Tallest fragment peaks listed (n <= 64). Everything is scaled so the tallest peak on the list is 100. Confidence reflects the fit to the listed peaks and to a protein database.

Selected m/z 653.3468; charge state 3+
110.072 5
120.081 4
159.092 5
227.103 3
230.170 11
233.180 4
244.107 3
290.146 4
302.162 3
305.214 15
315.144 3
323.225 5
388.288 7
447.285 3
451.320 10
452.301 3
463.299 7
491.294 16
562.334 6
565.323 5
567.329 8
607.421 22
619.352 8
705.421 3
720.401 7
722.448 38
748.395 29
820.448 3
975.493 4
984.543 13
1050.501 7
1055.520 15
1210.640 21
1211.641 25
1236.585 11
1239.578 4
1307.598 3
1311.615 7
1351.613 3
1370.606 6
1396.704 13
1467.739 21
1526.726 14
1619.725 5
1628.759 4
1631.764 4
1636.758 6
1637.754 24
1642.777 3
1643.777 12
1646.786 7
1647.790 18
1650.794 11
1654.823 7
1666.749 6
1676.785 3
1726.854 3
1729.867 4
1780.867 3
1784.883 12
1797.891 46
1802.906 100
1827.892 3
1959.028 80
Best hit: (tmtpro)-WAGEPEFDDRK(tmtpro) (0.99)
Mods: a TMTpro tag on the N-terminus and a TMTpro tag on K11; Molecular formula: C76[13C]14H134N18[15N]4O26; Mass error: -0.3 ppm; Matched intensity: 36%; Protein match: Cytochrome c1, heme protein, mitochondrial (LOC103063702, A0A9F5JCQ7); Location: 342-352
Peak annotations: 120.081 = imm(F); 159.092 = imm(W); 305.214 = cleaved tag; 451.320 = y1; 463.299 = a1; 491.294 = b1; 562.334 = b2; 607.421 = y2; 619.352 = b3; 705.421 = y3-NH3; 720.401 = a4; 722.448 = y3; 748.395 = b4; 820.448 = y4-NH3; 984.543 = y5; 1210.640 = y7; 1211.641 = y7 isotope; 1236.585 = b8; 1351.613 = b9; 1396.704 = y9; 1467.739 = y10

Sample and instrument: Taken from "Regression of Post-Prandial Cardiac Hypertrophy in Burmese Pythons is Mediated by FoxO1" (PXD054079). Sample from Python bivittatus. Sample conditions: material: heart ventricle tissue; mixed: pooled feeding timepoints (TMT multiplex). The proteins had been digested by trypsin. Instrument = Q Exactive HF-X. Fragment peaks have been charge-reduced to 1+ wherever their charge could be determined.